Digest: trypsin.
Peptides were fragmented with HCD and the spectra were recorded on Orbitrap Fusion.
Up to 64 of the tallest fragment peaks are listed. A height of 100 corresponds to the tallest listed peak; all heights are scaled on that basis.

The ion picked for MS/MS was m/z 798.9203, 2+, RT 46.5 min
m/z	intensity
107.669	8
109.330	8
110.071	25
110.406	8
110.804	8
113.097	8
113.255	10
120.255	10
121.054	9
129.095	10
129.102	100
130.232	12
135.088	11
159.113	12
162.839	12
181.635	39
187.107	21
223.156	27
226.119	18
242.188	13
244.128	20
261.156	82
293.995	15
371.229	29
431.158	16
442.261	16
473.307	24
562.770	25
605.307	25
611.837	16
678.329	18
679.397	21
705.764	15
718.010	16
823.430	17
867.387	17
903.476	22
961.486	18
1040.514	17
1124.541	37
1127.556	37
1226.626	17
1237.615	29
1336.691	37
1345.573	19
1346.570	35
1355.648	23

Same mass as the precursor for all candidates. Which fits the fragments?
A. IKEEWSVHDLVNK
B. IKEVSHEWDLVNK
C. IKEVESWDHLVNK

B. b and y ions matched: 11 for A, 14 for B and 12 for C.

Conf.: 0.99
Peaks accounted for:
ion	m/z
imm H	110.071
y1-H2O	129.102
VS-CO internal	159.113
VS internal	187.107
b2	242.188
y2-NH3	244.128
y2	261.156
b3	371.229
EWD internal	431.158
y4	473.307
b9 2+	562.770
y10-NH3 2+	605.307
y11 2+	678.329
b7	823.430
y8	1040.514
b9	1124.541
y9	1127.556
y10	1226.626
b10	1237.615
b11	1336.691
y11	1355.648